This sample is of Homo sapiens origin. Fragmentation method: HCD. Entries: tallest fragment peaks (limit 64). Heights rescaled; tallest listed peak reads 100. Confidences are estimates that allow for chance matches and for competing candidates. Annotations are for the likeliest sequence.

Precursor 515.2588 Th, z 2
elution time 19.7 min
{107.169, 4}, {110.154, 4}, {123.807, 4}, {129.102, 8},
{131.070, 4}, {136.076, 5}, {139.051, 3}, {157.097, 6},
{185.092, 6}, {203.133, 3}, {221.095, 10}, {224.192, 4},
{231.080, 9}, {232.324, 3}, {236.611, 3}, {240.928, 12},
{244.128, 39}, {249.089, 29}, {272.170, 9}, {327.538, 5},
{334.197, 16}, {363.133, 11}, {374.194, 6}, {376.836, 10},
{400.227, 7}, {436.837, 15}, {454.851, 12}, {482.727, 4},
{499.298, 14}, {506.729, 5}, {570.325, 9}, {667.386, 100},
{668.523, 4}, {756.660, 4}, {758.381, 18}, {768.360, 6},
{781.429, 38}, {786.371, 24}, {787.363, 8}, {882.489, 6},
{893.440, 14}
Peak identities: y2 (272.170), y3 (400.227), y4 (499.298), y5 (570.325), y6 (667.386), y6²⁺ (334.197), y7 (781.429), y8 (882.489), b2 (249.089), b3 (363.133), b2-CH4SO (185.092), b2-H2O (231.080), a2 (221.095)
Sequence: M[+15.9949]TNPAVQPR
Match probability: 99%
Other possibilities: nothing close
Mods: oxidation on M1
Calculated mass: 1028.5073 Da
Error: -4.1 ppm
Intensity explained: 53%
Protein's organism: Homo sapiens
Neutral mass: 1028.503 Da